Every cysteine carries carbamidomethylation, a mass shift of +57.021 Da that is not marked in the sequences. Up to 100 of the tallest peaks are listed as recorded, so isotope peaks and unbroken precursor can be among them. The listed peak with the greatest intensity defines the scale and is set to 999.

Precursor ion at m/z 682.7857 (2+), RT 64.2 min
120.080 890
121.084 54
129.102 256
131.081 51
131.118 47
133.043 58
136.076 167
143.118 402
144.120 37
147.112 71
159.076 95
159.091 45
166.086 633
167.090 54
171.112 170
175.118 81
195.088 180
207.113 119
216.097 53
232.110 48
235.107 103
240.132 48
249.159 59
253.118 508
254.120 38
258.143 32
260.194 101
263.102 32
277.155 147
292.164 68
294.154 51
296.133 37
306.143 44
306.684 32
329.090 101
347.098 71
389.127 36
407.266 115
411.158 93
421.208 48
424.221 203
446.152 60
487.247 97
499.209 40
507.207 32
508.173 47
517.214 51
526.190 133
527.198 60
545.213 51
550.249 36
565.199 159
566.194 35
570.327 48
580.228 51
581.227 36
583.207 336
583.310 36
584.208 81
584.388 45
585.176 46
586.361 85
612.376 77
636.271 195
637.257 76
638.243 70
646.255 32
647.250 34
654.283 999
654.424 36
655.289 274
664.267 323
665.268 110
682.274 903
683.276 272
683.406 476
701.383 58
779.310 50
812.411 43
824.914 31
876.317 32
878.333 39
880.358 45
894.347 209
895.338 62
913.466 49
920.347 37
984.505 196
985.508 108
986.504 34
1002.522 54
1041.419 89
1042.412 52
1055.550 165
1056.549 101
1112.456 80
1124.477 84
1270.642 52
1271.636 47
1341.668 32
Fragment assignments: 166.086 [y1+ +F], 253.118 [y2+ +S], 292.164 [b2+ +YK], 421.208 [b3+ +E], 550.249 [b4+ +E], 779.310 [b6+ +ND], 894.347 [b7+ +D], 1041.419 [b8+ +F], 1112.456 [b9+ +A], 235.107 [y2-H2O+], 306.143 [y3-H2O+], 120.080 [Imm-F], 136.076 [Imm-Y], 121.084 [Imm-F iso1], 167.090 [y1+ iso1], 254.120 [y2+ iso1]
Call: YKEENDDFASF (99%)
Bond coverage: 8 of 10
Precursor neutral mass: 1363.557 Da
Termini: one end was not made by the enzyme
Residues whose order the peaks leave open: Y1-K2, N5-D6

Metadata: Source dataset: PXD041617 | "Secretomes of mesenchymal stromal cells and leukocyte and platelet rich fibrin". Species sampled: Homo sapiens. Experimental condition: material: L-PRF conditioned medium; extract: conditioned medium, 3 kDa ultrafiltration. Digestion was done with trypsin. Precursors were fragmented using HCD; instrument: LTQ Orbitrap Elite.